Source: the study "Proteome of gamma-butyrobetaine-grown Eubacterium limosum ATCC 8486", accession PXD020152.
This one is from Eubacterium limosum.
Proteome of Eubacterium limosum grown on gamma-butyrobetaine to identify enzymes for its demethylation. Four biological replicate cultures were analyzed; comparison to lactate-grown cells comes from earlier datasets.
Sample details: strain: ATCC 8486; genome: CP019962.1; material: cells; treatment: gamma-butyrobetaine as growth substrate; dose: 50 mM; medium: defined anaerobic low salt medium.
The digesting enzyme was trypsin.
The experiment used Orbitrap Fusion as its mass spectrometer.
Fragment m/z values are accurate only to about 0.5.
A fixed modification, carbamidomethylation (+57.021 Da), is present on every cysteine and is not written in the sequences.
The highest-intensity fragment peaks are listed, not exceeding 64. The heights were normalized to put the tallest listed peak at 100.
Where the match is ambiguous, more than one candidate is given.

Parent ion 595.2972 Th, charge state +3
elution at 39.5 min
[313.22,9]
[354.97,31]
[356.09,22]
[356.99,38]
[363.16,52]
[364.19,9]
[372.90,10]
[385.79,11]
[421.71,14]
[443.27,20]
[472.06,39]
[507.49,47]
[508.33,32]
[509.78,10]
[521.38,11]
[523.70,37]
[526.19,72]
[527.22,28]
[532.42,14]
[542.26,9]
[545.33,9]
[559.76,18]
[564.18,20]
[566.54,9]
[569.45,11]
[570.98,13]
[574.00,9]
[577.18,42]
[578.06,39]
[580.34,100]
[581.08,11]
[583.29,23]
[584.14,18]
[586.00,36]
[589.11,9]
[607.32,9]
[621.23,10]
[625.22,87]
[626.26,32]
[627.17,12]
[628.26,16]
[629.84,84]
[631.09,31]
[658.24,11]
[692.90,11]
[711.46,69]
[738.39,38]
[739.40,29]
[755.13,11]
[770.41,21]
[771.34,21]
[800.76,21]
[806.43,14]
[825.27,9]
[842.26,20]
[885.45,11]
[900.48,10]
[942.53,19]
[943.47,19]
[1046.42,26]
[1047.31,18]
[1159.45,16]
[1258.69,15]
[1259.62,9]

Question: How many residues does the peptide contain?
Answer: 16 residues in total.

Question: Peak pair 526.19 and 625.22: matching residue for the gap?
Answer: That is a gap of 99.03, so it matches valine (V) (residue mass 99.07).

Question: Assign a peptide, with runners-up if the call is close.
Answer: GDNLEELAGFLVYSEK - 99%

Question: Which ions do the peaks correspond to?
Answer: 313.22: y5 2+; 363.16: y3; 364.19: y3 13C; 421.71: b8 2+; 443.27: y7 2+; 472.06: y8 2+; 507.49: y9 2+; 523.70: b10 2+; 526.19: y4; 527.22: y4 13C; 580.34: b11 2+; 607.32: y5-H2O; 625.22: y5; 626.26: y5 13C; 628.26: y11 2+; 629.84: b12 2+; 658.24: b6; 692.90: y12 2+; 711.46: b13 2+; 738.39: y6; 755.13: b14 2+; 806.43: y14 2+; 842.26: b8; 885.45: y7; 942.53: y8; 1046.42: b10; 1047.31: b10 13C; 1159.45: b11; 1258.69: b12; 1259.62: b12 13C

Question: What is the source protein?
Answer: ATPase (B2M23_18755, A0AAC9QXC1), residues 114 to 129 (shared; other genes: 2).

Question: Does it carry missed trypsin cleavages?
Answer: None were missed.